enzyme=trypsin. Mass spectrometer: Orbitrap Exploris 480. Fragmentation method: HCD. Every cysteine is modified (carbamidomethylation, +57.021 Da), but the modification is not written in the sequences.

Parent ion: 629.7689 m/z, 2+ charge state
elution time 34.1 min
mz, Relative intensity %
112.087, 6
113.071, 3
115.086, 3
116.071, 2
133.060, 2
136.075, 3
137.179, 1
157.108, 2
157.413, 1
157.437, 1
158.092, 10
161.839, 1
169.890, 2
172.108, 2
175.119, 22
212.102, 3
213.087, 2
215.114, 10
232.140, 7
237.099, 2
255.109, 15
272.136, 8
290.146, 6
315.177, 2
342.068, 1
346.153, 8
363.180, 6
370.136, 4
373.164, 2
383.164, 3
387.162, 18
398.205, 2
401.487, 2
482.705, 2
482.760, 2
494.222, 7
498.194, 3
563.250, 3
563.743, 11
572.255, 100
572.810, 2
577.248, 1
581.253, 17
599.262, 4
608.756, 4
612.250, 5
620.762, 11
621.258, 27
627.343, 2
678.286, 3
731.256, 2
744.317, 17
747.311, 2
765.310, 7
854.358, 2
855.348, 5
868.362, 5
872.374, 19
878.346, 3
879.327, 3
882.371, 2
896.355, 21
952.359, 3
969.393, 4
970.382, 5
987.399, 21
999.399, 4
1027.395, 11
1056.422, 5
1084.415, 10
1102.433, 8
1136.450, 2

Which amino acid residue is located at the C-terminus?
R, that is, arginine.

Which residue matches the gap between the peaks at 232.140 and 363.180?
Measured gap 131.040 versus residue mass 131.040: a match to methionine (M).

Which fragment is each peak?
imm R-NH3 = 112.087 | imm Y = 136.075 | y1-H2O = 157.108 | y1-NH3 = 158.092 | y1 = 175.119 | y2-NH3 = 215.114 | y2 = 232.140 | b2-NH3 = 255.109 | b2 = 272.136 | y3-NH3 = 346.153 | y3 = 363.180 | b3-NH3 = 370.136 | b6^2 = 383.164 | b3 = 387.162 | y4 = 494.222 | b4-NH3 = 498.194 | y9-NH3^2 = 563.743 | y9^2 = 572.255 | y5 = 581.253 | prec-H2O^2 = 620.762 | prec-NH3^2 = 621.258 | b5 = 678.286 | y6 = 744.317 | b6-H2O = 747.311 | b6 = 765.310 | y7-H2O = 854.358 | y7-NH3 = 855.348 | a7 = 868.362 | y7 = 872.374 | b7-H2O = 878.346 | b7-NH3 = 879.327 | b7 = 896.355 | y8-H2O = 969.393 | y8-NH3 = 970.382 | y8 = 987.399 | a8 = 999.399 | b8 = 1027.395 | a9 = 1056.422 | b9 = 1084.415

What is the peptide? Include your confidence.
DRDQYSMMGR
Confidence: 99%
Also possible: n/a

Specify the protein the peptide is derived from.
Oleosin Bn-III (P29110, Brassica napus), residues 30 to 39 (other genes whose proteins hold it: 1).

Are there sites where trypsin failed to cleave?
After R2; 1 in total.

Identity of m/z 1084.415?
Assignment for m/z 1084.415: b9, i.e. the first 9 residues (DRDQYSMMG), charge 1+.